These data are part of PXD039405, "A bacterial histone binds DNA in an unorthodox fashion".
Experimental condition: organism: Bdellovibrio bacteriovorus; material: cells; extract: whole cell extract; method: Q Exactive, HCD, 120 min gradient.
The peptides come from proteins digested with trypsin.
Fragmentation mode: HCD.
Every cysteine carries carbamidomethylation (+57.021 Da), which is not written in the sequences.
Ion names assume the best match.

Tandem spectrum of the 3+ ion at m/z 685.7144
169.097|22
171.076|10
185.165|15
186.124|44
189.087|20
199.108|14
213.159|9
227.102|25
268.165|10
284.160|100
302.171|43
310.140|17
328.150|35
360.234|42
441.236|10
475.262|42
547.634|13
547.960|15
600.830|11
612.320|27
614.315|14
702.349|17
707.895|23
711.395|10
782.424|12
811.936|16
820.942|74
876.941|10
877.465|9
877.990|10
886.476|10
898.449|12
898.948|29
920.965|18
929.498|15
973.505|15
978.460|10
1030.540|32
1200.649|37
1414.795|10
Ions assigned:
360.234  y3 +GRK
475.262  y4 +N[Deamidated]
612.320  y5 +H
711.395  y6 +V
782.424  y7 +A
929.498  y8 +F
1030.540  y9 +T
1200.649  y11 +GL
600.830  y11(2+)
1414.795  y13 +TI
707.895  y13(2+)
820.942  y15(2+) +PE
189.087  b2 +ST
302.171  b3 +I
811.936  y15-H2O(2+)
171.076  b2-H2O
284.160  b3-H2O
199.108  int(PE-CO)
227.102  int(PE)
310.140  int(PET-H2O)
328.150  int(PET)
441.236  int(LPET)
Best match: STILPETIGLTFAVHN[Deamidated]GRK 0.99
Chemical formula: C92H151N25O28; Mass error: +2.6 ppm; Share of listed intensity explained: 69%; Bonds covered: 12 of 18; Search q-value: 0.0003; Neutral mass: 2054.121 Da